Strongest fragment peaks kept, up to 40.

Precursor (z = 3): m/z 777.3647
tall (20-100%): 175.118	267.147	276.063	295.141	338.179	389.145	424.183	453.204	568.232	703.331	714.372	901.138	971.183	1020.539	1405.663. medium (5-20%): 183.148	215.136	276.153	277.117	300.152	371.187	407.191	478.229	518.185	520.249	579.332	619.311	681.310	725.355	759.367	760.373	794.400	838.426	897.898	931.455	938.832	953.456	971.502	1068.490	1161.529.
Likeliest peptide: FFELC[Carbamidomethyl]DLPFTEHLIDDYR (0.99)
PTMs: carbamidomethylation on C5; Chemical formula: C108H152N24O32S; Mass error: -0.1 ppm; Explained intensity: 62%; Cleavages seen: 10 of 17; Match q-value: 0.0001; Precursor neutral mass: 2329.072 Da; Order not shown by the fragments: L4-L7, P8-E11
Matched peaks: 175.118 = y1; 267.147 = a2; 276.063 = internal C[Carbamidomethyl]D; 277.117 = internal FE; 295.141 = b2; 338.179 = y2; 389.145 = internal LC[Carbamidomethyl]D; 424.183 = b3; 453.204 = y3; 518.185 = internal ELC[Carbamidomethyl]D; 568.232 = y4; 681.310 = y5; 703.331 = y11(2+); 725.355 = internal PFTEHL; 794.400 = y6; 931.455 = y7; 1405.663 = y11

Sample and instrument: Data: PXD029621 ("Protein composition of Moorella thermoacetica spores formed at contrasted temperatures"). The sample under study is from Moorella thermoacetica ATCC 39073. Experimental condition: strain: ATCC 39073; material: spores; treatment: sporulation at 55 °C; medium: meat liver agar; extract: total spore protein extract. The sample was digested using trypsin. The mass spectrometer used was Exactive Plus, with HCD as the fragmentation method.